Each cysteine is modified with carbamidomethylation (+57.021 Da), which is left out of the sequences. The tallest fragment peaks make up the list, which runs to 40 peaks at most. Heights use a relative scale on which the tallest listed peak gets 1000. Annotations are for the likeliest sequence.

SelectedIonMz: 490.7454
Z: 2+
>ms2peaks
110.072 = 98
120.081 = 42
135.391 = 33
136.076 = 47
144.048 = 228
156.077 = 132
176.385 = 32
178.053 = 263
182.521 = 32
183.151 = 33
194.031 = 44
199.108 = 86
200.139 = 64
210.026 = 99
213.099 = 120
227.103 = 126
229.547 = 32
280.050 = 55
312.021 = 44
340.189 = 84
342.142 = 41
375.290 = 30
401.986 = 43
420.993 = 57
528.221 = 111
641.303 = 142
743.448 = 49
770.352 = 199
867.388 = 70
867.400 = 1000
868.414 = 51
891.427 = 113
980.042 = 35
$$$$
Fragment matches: 156.077 y1; 213.099 y2; 342.142 y3; 528.221 y4; 641.303 y5; 770.352 y6; 867.400 y7; 340.189 b3; 183.151 a2; 199.108 int. PE-28; 227.103 int. PE; 110.072 immonium H
Plausible peptides:
#1 IPEIWEGH	very high
Calculated mass: 979.4763 Da
Matched intensity: 60%
Cleavages seen: 7 of 7
Source protein: GTP-binding protein 4 (GTPBP4, Q9BZE4)
Protein positions: 429-436
Protein's organism: Homo sapiens
Neutral mass: 979.476 Da
Specificity: one end was not made by the enzyme
Stretches of unproven order: none

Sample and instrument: Material from Homo sapiens was analysed. The study asks how the ubiquitin ligase adaptor SPOP modifies ZMYND8 in clear cell renal cell carcinoma and drives mTOR inhibitor resistance. For this dataset, tagged ZMYND8 was co-expressed with ubiquitin and SPOP in 293T cells and immunopurified (anti-HA or anti-Flag) to map ubiquitination sites. 293T cells expressing HA- or Flag-tagged ZMYND8, ubiquitin and SPOP; anti-HA/anti-Flag agarose pull-down, SDS elution, trypsin digestion; EASY-nLC 1200 reversed-phase nanoLC, Orbitrap Exploris 480, HCD MS/MS, data-dependent acquisition. Recorded for this sample: strain: HEK293T; material: cell lysate immunoprecipitate; genotype: overexpression of tagged ZMYND8, ubiquitin and SPOP. The digesting enzyme was trypsin. Charge deconvolution was applied to those fragments whose charge was readable.